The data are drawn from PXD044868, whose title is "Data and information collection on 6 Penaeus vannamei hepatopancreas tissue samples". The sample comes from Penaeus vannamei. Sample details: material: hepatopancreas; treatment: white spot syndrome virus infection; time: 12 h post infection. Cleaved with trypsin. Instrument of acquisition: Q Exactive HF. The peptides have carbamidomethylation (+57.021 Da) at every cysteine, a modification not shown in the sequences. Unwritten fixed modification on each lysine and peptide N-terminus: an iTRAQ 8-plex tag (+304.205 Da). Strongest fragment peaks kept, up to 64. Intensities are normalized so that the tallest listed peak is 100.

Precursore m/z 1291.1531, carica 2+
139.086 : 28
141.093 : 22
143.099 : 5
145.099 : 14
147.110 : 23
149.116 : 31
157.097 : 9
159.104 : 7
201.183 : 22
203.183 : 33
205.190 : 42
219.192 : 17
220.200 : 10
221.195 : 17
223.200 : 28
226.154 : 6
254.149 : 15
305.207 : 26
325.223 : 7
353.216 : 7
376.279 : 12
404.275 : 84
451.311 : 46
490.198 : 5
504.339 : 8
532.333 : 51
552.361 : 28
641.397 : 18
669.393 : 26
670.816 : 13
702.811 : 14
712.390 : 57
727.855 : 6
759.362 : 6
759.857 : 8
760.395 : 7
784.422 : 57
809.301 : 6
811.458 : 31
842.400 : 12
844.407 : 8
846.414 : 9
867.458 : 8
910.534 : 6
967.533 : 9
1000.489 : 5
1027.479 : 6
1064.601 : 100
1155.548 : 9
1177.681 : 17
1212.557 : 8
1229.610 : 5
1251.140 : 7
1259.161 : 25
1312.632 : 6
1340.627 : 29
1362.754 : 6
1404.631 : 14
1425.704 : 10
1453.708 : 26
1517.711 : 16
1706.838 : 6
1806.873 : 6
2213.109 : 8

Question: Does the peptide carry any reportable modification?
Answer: Yes, this peptide has oxidation on M5.

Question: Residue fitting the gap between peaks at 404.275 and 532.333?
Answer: Observed 128.058, residue mass 128.059, matched to glutamine (Q).

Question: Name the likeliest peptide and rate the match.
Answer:
* VQHDM(ox)CQGQLPGVVCTK (confidence 0.99)

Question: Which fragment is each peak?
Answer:
* 1064.601 = y7
* 404.275 = b1
* 712.390 = y3
* 784.422 = b4
* 532.333 = b2
* 451.311 = y1
* 811.458 = y4
* 1340.627 = b9-CH4SO
* 552.361 = y2
* 669.393 = b3
* 1453.708 = b10-CH4SO
* 641.397 = a3
* 1177.681 = y8
* 1517.711 = b10
* 254.149 = int. PGV
* 1404.631 = b9
* 702.811 = b9++
* 376.279 = a1
* 1155.548 = b7-CH4SO
* 157.097 = int. GV
* 967.533 = y6
* 1212.557 = b8-CH4SO
* 504.339 = a2
* 867.458 = b5-CH4SO
* 353.216 = int. PGVV
* 1362.754 = y10
* 759.362 = b10++
* 910.534 = y5
* 1706.838 = b13-CH4SO
* 1027.479 = b6-CH4SO

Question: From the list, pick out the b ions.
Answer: b1, b2, b3, b4, b9 and b10.

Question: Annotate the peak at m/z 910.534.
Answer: m/z 910.534, ion y5, the last 5 residues (VVCTK), charge 1+.

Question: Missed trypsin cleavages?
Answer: The peptide contains none.